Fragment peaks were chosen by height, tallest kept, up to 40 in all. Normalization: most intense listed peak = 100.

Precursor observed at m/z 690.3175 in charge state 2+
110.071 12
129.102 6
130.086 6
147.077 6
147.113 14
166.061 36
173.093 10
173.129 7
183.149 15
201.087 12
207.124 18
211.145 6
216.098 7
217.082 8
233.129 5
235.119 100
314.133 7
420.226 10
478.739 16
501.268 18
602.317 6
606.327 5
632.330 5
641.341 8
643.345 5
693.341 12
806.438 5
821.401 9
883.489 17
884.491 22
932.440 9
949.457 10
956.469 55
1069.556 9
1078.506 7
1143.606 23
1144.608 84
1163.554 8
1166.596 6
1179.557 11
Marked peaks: 129.102 is y1-H2O | 130.086 is y1-NH3 | 147.113 is y1 | 173.093 is a2 | 201.087 is b2 | 420.226 is y3 | 693.341 is y5 | 821.401 is y6 | 932.440 is y7-NH3 | 949.457 is y7 | 1078.506 is y8 | 1179.557 is y9
Sequence: AETEQQC[+57.0215]LC[+57.0215]LK
Est. probability: 99%
Lower-ranked matches: nothing close
Modified residues: carbamidomethylation on C7 and carbamidomethylation on C9; Chemical formula: C55H94N16O21S2; Calculated mass: 1378.6221 Da; Backbone bonds with an ion: 7 of 10; Neutral mass: 1378.620 Da; Residues the ladder does not order: A1-E2, C7-L8, C9-L10
Looks chimeric with: PHPYPALTPEQK/2 at m/z 689.36, with 235.119 is b2 | 501.268 is y4 | 602.317 is y5 | 883.489 is y8 | 1143.606 is y10

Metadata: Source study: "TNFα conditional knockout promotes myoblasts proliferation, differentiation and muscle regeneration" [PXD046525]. This one is from Mus musculus. Sample conditions: material: primary myoblasts; genotype: floxed control (Tnf flox); time: 2 days differentiation; extract: cytoplasmic protein fraction. Enzyme: trypsin. Acquisition: HCD on Orbitrap Exploris 480.